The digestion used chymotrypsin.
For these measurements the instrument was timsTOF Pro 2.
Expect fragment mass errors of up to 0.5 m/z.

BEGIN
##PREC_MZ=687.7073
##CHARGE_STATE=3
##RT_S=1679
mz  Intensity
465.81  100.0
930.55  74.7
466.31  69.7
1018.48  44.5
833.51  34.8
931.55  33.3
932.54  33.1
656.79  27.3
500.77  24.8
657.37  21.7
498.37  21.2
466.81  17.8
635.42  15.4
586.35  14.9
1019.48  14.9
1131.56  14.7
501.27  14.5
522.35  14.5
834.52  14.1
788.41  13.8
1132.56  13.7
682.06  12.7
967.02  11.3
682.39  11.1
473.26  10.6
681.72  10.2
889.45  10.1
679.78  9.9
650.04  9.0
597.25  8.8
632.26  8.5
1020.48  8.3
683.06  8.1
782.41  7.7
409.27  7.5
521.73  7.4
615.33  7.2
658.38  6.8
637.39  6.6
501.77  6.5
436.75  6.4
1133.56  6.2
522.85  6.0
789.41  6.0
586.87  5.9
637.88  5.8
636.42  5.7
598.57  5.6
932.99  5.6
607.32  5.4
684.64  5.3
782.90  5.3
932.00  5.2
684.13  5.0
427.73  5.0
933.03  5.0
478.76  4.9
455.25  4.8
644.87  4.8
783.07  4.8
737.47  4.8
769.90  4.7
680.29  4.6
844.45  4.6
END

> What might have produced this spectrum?
KAASDIAMTELPPTHPIRL (firm, 99%)

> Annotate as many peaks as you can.
465.81 (y8^2), 930.55 (y8), 1018.48 (b10), 833.51 (y7), 500.77 (b10-H2O^2), 657.37 (b7), 498.37 (y4), 635.42 (y5), 586.35 (b6), 1019.48 (b10 isotope), 1131.56 (b11), 522.35 (y9^2), 834.52 (y7 isotope), 788.41 (b8), 682.06 (precursor-H2O^3), 967.02 (y18^2), 473.26 (b5), 889.45 (b9), 782.41 (b15^2), 658.38 (b7 isotope), 637.39 (y11^2), 789.41 (b8 isotope), 586.87 (y10^2), 636.42 (y5 isotope), 455.25 (b5-H2O)

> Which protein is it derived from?
14-3-3 protein epsilon (YWHAE, P62258), residues 153 to 171.

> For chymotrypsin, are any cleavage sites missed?
None.

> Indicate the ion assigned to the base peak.
The peak at m/z 465.81 is y8^2: the last 8 residues (PPTHPIRL), charge 2+.

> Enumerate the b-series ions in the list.
b5, b6, b7, b8, b9, b10, b11 and b15.